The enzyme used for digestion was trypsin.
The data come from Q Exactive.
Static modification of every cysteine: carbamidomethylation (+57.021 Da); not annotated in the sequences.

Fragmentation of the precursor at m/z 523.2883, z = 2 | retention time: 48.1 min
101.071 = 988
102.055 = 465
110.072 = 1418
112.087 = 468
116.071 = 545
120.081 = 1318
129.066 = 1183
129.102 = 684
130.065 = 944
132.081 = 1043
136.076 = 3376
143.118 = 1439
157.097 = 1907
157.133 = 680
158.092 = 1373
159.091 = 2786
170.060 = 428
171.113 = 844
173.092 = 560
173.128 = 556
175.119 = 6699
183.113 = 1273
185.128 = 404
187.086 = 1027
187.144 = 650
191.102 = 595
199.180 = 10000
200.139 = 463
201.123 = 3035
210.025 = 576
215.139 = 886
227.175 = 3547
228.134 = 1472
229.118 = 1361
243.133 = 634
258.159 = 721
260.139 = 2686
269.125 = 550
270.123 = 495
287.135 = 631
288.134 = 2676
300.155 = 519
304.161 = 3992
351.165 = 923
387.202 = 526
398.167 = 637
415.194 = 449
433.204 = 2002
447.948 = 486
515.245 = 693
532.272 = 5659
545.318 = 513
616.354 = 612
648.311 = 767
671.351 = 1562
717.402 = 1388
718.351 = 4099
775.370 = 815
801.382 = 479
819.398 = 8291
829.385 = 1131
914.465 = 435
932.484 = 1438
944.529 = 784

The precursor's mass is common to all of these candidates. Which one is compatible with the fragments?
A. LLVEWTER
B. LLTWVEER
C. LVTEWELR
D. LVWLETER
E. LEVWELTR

B fits best. Matched b and y ion counts: 5 for A, 8 for B, 2 for C, 3 for D and 3 for E.

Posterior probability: 0.99
Peak assignments:
mz,ion
175.119,y1
304.161,y2
433.204,y3
532.272,y4
718.351,y5
819.398,y6
932.484,y7
227.175,b2
158.092,y1-NH3
287.135,y2-NH3
415.194,y3-H2O
515.245,y4-NH3
351.165,y5-NH3(2+)
801.382,y6-H2O
914.465,y7-H2O
199.180,a2
187.144,internal-LT-CO
201.123,internal-VE-CO
215.139,internal-LT
229.118,internal-VE
260.139,internal-TW-CO
270.123,internal-TW-H2O
288.134,internal-TW
387.202,internal-TWV
102.055,imm E
112.087,imm R-NH3
159.091,imm W